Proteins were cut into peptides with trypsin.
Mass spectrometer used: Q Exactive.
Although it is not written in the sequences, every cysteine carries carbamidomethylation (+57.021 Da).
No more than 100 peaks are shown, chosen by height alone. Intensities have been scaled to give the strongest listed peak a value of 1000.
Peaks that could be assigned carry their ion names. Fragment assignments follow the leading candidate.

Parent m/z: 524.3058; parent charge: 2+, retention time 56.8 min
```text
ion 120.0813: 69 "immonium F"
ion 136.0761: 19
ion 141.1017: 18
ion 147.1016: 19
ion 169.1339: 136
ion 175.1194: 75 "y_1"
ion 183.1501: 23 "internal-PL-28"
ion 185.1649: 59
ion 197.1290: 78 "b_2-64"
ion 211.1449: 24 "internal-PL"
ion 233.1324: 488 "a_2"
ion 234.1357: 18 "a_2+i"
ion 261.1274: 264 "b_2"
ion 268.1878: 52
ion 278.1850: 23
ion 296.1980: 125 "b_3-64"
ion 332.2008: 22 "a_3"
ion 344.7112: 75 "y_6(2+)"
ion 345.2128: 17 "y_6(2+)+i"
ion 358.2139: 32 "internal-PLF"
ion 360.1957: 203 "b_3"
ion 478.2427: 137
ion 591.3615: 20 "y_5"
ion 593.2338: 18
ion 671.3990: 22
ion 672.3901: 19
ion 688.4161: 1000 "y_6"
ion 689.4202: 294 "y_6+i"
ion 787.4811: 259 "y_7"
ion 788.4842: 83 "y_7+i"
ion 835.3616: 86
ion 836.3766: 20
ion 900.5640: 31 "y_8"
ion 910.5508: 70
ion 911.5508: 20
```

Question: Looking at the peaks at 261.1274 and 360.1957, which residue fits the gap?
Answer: The distance between the peaks is 99.0683, which fits the residue mass of valine (V), 99.0684.

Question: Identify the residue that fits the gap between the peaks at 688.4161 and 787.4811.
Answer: The residue matching the gap of 99.0650 is valine (V), residue mass 99.0684.

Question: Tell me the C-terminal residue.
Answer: Arginine (R)

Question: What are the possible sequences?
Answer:
  M[Oxidation]IVPLFVGR - 99%